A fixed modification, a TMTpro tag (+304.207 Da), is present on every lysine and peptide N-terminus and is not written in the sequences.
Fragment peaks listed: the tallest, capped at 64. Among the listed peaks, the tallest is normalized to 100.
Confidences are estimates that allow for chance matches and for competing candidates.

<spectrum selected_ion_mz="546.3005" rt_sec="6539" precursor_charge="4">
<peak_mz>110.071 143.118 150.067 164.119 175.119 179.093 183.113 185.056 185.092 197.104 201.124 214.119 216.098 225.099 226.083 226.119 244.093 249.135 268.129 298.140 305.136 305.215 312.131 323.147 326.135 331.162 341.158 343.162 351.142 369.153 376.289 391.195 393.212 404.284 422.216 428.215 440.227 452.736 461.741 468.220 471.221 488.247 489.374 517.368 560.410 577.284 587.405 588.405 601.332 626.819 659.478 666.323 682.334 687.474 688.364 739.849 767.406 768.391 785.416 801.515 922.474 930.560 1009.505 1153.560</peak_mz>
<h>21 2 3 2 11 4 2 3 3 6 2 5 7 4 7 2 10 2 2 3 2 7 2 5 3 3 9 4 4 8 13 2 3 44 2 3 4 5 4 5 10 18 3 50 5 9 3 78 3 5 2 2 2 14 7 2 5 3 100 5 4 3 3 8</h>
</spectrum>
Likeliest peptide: VIAVNEVGSSHPSLPSER - very high, 99%
Monoisotopic mass: 2181.1714 Da
Precursor error: +0.7 ppm
Bonds covered: 15 of 17
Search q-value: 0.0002
Species: Mus musculus
Precursor neutral mass: 2181.173 Da
Peak assignments: 110.071: imm(H) | 175.119: y1 | 183.113: internal SL-H2O | 185.092: internal PS | 197.104: internal SH-CO | 201.124: internal SL | 214.119: internal VN | 216.098: internal NE-CO | 225.099: internal SH | 226.083: internal NE-H2O | 244.093: internal NE | 305.215: intact tag | 312.131: internal SSH | 331.162: internal VGSS | 343.162: internal VNE | 369.153: internal GSSH | 376.289: a1 | 391.195: y3 | 393.212: y7^2+ | 404.284: b1 | 452.736: y8-H2O^2+ | 461.741: y8^2+ | 471.221: y4-NH3 | 488.247: y4 | 489.374: a2 | 517.368: b2 | 560.410: a3 | 577.284: y11^2+ | 588.405: b3 | 601.332: y5 | 626.819: y12^2+ | 659.478: a4 | 682.334: y13-H2O^2+ | 687.474: b4 | 688.364: y6 | 739.849: y14-NH3^2+ | 767.406: y7-H2O | 768.391: y7-NH3 | 785.416: y7 | 801.515: b5 | 922.474: y8 | 930.560: b6 | 1009.505: y9 | 1153.560: y11

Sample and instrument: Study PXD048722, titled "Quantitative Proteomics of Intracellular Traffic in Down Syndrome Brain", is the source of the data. Taxon: Mus musculus. Cortex synaptic (Triton-insoluble) fraction; urea/thiourea extraction, barocycler trypsin digestion, TMTpro 16plex labelling, high-pH reversed-phase fractionation with concatenation; nanoLC C18 on Orbitrap Eclipse with FAIMS (CV -45/-60/-75), HCD MS2. Sample details: strain: Ts65Dn x B6C3F1 offspring; material: cerebral cortex synaptic fraction; extract: Triton-insoluble synaptic fraction. Enzymatic digestion was performed using trypsin.